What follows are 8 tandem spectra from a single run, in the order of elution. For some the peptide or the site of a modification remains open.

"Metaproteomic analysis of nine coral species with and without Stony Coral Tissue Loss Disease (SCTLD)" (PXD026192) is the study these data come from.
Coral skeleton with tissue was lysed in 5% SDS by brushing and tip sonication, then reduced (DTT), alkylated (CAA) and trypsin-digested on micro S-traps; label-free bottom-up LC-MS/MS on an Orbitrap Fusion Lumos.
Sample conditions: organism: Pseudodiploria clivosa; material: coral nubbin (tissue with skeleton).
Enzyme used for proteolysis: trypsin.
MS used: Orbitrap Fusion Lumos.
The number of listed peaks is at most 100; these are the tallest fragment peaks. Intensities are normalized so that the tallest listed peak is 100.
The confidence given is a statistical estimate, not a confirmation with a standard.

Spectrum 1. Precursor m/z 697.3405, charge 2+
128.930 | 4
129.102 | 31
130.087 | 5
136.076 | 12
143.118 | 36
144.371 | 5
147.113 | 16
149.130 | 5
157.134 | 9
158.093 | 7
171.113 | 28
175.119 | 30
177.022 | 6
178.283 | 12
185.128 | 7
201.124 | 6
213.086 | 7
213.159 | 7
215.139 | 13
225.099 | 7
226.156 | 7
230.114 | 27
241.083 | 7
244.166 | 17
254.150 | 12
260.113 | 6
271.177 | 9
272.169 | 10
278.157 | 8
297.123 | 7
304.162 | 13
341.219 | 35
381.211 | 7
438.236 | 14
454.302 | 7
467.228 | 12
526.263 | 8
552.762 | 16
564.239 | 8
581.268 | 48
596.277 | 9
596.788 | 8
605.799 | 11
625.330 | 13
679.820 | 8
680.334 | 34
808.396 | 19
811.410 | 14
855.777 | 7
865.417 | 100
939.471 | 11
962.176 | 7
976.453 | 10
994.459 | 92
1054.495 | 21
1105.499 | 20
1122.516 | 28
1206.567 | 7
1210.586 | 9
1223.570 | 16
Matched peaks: nothing assigned
Putative peptide: unknown

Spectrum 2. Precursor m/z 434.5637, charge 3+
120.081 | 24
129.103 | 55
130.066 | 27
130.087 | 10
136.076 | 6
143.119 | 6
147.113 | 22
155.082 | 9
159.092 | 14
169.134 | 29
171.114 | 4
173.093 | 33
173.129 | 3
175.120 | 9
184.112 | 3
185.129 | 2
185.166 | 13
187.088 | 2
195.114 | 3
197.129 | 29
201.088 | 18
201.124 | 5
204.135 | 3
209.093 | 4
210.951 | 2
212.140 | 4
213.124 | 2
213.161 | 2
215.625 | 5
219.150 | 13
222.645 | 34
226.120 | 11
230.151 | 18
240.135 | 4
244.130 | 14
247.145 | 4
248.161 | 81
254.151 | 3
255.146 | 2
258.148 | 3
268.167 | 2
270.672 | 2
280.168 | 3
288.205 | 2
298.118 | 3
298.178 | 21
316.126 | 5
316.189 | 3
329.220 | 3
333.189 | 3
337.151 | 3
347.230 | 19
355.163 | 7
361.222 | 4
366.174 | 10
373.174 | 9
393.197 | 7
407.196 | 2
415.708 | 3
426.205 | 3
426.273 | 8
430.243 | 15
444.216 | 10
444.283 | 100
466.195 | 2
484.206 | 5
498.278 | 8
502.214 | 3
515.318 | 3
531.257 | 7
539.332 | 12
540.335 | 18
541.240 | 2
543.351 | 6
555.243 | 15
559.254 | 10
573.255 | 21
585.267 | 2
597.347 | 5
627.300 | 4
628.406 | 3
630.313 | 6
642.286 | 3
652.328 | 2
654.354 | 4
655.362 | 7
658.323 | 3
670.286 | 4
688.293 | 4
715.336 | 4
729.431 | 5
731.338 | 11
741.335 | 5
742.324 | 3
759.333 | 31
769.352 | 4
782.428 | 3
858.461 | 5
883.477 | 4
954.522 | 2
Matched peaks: nothing assigned
Putative peptide: no confident match

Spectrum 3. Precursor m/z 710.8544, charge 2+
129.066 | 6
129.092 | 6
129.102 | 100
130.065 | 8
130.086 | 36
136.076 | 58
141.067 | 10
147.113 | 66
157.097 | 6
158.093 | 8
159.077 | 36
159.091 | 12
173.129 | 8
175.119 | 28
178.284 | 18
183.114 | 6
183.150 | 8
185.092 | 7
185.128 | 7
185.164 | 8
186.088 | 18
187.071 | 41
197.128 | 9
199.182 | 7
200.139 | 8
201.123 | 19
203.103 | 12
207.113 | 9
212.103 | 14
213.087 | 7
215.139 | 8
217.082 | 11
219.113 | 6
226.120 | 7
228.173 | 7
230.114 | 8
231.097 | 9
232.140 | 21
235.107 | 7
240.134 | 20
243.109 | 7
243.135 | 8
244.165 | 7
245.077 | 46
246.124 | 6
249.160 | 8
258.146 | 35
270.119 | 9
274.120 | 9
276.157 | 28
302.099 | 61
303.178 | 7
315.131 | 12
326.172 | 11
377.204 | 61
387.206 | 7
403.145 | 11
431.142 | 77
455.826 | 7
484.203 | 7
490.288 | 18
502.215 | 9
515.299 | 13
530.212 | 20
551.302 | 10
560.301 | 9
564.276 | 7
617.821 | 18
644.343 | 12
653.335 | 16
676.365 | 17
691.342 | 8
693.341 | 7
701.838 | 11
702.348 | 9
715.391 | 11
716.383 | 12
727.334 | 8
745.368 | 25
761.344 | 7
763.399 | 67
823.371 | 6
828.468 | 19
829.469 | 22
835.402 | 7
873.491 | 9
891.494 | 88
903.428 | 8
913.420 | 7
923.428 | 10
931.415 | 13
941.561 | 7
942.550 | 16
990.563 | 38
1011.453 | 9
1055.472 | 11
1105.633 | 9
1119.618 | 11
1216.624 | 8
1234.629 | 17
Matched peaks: nothing assigned
Putative peptide: no peptide assigned

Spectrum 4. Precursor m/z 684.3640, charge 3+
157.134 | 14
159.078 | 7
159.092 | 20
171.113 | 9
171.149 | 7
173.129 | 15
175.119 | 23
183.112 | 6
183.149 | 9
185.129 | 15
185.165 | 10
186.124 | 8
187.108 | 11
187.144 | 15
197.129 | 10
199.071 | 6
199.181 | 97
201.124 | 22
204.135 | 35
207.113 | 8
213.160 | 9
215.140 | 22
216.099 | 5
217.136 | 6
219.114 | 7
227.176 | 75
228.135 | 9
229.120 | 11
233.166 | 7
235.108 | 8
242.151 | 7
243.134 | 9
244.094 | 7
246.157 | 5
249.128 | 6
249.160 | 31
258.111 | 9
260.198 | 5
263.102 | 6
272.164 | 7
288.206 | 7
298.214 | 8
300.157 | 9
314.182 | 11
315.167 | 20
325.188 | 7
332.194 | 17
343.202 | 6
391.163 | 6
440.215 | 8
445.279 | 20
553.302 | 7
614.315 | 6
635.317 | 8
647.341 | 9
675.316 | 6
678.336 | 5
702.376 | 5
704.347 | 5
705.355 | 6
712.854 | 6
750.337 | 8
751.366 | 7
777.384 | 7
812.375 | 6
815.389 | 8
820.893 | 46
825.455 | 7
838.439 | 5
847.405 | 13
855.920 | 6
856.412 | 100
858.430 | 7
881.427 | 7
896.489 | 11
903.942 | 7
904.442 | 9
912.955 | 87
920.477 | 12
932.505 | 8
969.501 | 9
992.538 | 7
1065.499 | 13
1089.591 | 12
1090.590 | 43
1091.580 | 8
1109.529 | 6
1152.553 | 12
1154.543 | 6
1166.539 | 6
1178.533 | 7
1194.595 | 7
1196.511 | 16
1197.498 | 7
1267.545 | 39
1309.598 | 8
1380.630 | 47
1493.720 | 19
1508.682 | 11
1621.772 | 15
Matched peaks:
157.134: int. IA-CO
159.078: int. AS
173.129: int. LS-CO
183.112: int. LS-H2O
185.129: int. IA
186.124: y2-H2O+
187.108: y2-NH3+
199.181: a2+
201.124: int. LS
204.135: y2+
227.176: b2+
229.120: int. DL
242.151: int. IQ
298.214: int. LIA
314.182: y3-H2O+
315.167: y3-NH3+
332.194: y3+
445.279: y4+
647.341: y6+
704.347: y12-NH3++
712.854: y12++
777.384: y13++
812.375: y14-NH3++
820.893: y14++
847.405: y15-H2O++
856.412: y15++
858.430: y8-NH3+
903.942: y16-H2O++
904.442: y16-NH3++
912.955: y16++
969.501: y17++
Putative peptide: LLIASEETYRDLSN(deam)IQGK (0.98)
PTMs: deamidation on N14

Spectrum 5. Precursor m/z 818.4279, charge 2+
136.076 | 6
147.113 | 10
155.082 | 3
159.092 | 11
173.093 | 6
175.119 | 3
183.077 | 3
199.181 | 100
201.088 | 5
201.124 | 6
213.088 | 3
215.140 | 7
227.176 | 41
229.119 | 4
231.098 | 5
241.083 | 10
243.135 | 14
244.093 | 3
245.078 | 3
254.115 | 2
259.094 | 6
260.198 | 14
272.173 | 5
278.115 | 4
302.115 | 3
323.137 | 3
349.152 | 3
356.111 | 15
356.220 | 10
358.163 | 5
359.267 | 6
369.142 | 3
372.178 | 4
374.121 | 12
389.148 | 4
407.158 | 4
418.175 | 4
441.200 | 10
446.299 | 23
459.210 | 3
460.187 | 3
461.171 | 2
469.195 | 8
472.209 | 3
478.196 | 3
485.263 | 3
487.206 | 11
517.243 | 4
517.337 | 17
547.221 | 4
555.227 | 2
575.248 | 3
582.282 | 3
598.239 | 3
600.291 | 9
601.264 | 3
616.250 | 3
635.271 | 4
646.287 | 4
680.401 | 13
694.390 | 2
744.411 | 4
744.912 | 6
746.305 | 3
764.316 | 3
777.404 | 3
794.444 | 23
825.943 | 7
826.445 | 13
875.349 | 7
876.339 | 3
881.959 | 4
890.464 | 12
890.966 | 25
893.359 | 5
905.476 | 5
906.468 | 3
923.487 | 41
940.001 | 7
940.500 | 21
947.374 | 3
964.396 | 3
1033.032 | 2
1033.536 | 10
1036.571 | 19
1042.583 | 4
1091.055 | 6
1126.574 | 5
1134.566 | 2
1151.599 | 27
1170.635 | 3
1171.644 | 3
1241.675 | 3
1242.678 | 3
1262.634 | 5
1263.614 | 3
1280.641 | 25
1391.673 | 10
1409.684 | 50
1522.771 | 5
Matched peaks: nothing assigned
Putative peptide: no reliable match

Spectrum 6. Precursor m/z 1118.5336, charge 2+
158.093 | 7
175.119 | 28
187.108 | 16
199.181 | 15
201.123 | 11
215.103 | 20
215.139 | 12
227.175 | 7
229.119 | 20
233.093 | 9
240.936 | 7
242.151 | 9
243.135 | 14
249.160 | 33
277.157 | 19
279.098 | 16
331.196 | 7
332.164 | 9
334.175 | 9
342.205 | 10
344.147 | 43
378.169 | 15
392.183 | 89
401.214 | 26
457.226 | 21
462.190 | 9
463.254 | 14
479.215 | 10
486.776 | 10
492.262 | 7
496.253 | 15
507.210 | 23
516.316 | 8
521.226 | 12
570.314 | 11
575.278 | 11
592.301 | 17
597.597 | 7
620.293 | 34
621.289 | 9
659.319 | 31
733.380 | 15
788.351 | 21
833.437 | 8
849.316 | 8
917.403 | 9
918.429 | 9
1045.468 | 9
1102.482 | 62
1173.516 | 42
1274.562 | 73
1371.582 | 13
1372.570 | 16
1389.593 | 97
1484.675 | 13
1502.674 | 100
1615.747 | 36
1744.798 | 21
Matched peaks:
158.093: y1-NH3+
175.119: y1+
249.160: a2+
277.157: b2+
342.205: int. VEI
392.183: int. YEV
496.253: y4+
521.226: int. YEVE
659.319: y5+
788.351: y6+
917.403: y7+
1045.468: y8+
1102.482: y9+
1173.516: y10+
1274.562: y11+
1371.582: y12-H2O+
1372.570: y12-NH3+
1389.593: y12+
Putative peptide: LYEVEIVDTAGQEEYSSFR via the M+1 peak (0.55); alternatively LYEVEVIDTAGQEEYSSFR via the M+1 peak (0.40)
The peaks leave doubt about the order of one residue pair.

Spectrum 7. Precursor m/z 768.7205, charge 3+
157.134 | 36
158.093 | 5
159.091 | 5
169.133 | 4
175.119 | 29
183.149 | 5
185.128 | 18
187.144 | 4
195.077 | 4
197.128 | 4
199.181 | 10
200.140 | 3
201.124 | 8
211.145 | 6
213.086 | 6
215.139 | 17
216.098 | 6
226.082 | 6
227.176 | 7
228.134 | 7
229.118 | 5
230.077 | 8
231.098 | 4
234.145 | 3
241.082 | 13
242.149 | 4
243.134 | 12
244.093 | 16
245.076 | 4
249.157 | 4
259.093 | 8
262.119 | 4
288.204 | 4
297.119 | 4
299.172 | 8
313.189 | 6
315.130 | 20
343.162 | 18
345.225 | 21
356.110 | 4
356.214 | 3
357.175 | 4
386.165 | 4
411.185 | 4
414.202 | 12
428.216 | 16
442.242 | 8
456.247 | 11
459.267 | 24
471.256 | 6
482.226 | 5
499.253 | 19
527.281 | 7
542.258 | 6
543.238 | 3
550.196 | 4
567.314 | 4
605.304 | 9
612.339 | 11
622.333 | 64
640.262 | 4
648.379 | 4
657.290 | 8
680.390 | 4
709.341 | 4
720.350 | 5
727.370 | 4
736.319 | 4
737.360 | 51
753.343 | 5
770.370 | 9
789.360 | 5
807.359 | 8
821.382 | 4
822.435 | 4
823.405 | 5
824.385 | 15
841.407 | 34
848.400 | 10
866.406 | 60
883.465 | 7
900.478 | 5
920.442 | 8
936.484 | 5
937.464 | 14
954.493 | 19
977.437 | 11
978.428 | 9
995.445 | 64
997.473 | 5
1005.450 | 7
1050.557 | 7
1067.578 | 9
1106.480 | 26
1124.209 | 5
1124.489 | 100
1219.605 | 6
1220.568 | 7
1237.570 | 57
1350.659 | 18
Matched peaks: nothing assigned
Putative peptide: none found

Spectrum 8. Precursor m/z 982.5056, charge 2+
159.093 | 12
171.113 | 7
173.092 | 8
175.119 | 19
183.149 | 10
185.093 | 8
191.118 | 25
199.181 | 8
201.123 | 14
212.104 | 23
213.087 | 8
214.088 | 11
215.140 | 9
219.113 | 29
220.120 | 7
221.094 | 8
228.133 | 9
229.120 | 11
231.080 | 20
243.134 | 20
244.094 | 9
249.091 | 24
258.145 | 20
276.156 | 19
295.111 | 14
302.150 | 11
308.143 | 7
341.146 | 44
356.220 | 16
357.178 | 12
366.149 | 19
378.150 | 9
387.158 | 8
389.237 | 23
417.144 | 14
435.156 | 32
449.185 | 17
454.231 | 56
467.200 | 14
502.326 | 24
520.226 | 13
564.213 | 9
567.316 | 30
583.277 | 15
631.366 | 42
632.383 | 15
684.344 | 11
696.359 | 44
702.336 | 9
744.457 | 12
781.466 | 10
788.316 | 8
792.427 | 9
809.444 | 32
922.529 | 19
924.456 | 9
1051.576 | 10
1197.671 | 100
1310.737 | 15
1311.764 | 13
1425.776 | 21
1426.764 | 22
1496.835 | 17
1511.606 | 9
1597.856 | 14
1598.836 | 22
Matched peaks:
191.118: a2+
219.113: b2+
258.145: y2-H2O+
276.156: y2+
302.150: b3-CH4SO+
341.146: int. PNE
356.220: int. ELI
357.178: int. NEL
366.149: b3+
389.237: y3+
435.156: int. M(ox)TAD
449.185: b4-H2O+
454.231: int. LPNE
467.200: b4+
502.326: y4+
520.226: b5-H2O+
567.316: int. PNELI
631.366: y5+
696.359: int. PNELIE
744.457: y6+
1197.671: y10+
1310.737: y11+
1425.776: y12+
1496.835: y13+
1597.856: y14+
Putative peptide: AFM(ox)TADLPNELIELLEK via the M+1 peak (0.85); alternatively another sequence or form (0.15)
PTMs: oxidation on M3